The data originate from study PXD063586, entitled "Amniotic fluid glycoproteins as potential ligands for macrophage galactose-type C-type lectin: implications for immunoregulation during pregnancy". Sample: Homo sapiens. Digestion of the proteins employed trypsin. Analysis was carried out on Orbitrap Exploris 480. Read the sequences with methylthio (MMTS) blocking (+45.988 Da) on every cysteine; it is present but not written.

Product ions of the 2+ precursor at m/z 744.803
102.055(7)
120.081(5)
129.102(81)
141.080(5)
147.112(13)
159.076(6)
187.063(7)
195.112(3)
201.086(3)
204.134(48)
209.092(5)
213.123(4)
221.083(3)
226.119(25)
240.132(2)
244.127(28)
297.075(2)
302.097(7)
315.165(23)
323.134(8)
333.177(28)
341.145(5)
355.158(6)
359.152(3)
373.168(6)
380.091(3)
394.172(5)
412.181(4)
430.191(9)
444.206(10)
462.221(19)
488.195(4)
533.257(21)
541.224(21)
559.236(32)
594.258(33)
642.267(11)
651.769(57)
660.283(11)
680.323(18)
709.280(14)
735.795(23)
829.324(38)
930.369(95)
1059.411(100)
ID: ADDKETCFAEEGK, 0.99
Modified residues: only the fixed ones; Bond coverage: 12 of 12; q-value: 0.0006; Protein's organism: Homo sapiens; Stretches of unproven order: none
Fragment ions: y9 1059.411; y8 930.369; y1-H2O 129.102; y11++ 651.769; y2 204.134; y7 829.324; y10++ 594.258; b5 559.236; y3 333.177; internal-DK 244.127; y3-H2O 315.165; precursor-H2O++ 735.795; b5-H2O 541.224; y5 533.257; y4 462.221; y6 680.323; y12++ 709.280; y1 147.112; b6-H2O 642.267; b6 660.283; y4-H2O 444.206; b4 430.191; b3 302.097; imm E 102.055; a2 159.076; imm F 120.081; internal-DDKE 488.195; b4-H2O 412.181; internal-ETC 380.091; internal-AE 201.086